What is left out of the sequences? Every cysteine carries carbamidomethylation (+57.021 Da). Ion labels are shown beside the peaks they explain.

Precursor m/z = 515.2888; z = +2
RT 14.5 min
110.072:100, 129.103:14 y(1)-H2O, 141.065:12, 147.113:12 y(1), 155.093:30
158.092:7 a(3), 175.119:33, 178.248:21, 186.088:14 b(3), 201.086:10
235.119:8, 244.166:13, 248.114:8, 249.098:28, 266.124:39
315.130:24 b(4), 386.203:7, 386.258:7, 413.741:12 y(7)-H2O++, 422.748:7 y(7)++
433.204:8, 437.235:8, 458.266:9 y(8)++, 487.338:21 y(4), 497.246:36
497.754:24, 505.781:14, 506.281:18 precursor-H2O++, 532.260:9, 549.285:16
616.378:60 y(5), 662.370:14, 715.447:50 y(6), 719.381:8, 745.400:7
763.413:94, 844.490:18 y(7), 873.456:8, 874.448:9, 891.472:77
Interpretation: GGAEVEALRK (almost certain)
Modifications: none | Formula: C43H76N14O15 | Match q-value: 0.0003 | Taxon: Moorella thermoacetica
Another precursor seems to contribute: HQTICTLR (2+), giving 175.12 [y(1)] | 266.12 [b(2)] | 549.29 [y(4)] | 662.37 [y(5)] | 763.41 [y(6)] | 891.47 [y(7)]

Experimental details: The sample analysed here came from Moorella thermoacetica ATCC 39073. Recorded for this sample: strain: ATCC 39073. Peptides were produced with trypsin as the protease. Precursors were fragmented using HCD; instrument: Orbitrap Fusion Lumos.